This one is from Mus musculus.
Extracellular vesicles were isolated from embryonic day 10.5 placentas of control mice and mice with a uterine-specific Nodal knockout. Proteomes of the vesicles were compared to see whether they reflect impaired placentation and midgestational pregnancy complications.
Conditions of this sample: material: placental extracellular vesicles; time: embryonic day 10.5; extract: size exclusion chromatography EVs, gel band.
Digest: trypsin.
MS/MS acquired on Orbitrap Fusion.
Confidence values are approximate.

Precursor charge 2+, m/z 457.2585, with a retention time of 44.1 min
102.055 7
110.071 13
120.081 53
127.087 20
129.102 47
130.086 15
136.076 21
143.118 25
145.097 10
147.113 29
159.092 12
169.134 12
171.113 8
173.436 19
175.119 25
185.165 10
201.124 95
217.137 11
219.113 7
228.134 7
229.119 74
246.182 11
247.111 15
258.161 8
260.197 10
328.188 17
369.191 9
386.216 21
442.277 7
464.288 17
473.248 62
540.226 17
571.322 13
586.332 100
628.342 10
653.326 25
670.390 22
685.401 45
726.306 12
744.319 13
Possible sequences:
#1 DLVLSPNR, probability 0.99
Modifications: none; Molecular formula: C39H68N12O13; Monoisotopic mass: 912.5029 Da; Mass error: -0.5 ppm; Intensity explained: 47%; From protein: Plexin-A1 (Plxna1, P70206); Position in protein: 487-494; Taxon: Mus musculus; Precursor neutral mass: 912.502 Da
Peak labels:
- 175.12: y1
- 386.22: y3
- 473.25: y4
- 586.33: y5
- 685.40: y6
- 229.12: b2
- 328.19: b3
- 369.19: y3-NH3
- 201.12: a2